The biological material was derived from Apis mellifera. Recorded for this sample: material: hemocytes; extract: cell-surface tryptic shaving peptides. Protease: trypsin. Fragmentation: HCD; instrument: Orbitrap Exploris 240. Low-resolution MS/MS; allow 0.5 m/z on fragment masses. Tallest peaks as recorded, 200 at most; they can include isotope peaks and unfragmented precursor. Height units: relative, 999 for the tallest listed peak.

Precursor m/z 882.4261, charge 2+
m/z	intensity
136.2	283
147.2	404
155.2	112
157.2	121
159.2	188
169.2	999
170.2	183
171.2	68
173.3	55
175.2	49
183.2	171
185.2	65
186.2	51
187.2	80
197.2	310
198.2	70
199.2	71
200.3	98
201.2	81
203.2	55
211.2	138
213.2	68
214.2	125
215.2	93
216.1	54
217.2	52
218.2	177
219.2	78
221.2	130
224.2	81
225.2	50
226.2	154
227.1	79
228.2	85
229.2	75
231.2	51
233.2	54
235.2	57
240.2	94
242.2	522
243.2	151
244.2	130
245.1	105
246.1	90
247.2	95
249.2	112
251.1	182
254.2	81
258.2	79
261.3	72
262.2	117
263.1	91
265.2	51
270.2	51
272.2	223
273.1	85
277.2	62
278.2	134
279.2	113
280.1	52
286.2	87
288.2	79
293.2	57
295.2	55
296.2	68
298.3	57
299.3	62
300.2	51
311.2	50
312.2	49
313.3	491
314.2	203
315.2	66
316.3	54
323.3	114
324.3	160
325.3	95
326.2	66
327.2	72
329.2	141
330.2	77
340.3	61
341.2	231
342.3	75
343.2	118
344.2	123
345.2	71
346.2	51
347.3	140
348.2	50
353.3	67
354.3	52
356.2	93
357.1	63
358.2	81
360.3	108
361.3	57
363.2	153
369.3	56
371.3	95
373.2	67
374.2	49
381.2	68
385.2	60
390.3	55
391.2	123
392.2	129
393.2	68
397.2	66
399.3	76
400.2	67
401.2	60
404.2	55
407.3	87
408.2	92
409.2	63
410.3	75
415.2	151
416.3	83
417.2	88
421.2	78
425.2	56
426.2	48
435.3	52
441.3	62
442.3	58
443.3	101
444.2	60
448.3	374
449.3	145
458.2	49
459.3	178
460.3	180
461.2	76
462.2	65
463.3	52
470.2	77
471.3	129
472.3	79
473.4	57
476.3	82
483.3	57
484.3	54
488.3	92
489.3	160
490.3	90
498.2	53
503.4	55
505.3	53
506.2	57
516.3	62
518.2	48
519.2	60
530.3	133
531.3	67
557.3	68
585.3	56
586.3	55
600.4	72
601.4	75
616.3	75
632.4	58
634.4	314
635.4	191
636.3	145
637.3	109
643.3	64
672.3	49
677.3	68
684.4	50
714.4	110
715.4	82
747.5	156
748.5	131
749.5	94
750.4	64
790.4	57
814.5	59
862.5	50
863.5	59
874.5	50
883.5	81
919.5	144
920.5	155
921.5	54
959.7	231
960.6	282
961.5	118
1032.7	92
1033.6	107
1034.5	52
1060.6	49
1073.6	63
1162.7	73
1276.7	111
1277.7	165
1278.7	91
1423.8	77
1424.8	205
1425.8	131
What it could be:
#1 SGPVFDELGDIWTEAK	0.99
Molecular formula: C80H118N18O27
Error: -2.1 ppm
Explained intensity: 22%
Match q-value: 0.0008
Protein match: DNA ligase 1 (550914, A0A7M7R9R4)
Residues: 323-338
Organism: Apis mellifera
Order taken from the database: S1-P3, D6-E7
Annotation: 242.2 b3, 313.3 a4, 147.2 y1, 448.3 y4, 634.4 y5, 341.2 b4, 159.2 Imm-W, 460.3 a5 or y8^2, 218.2 y2, 747.5 y6, 449.3 y4 iso1, 919.5 y8, 329.2 y3-H2O, 347.3 y3, 214.2 a3, 323.3 b4-H2O, 1276.7 y11, 714.4 b7-H2O, 488.3 b5, 1032.7 y9, 224.2 b3-H2O, 470.2 b5-H2O, 1423.8 y12, 616.3 y5-H2O, 585.3 b6-H2O, 862.5 y7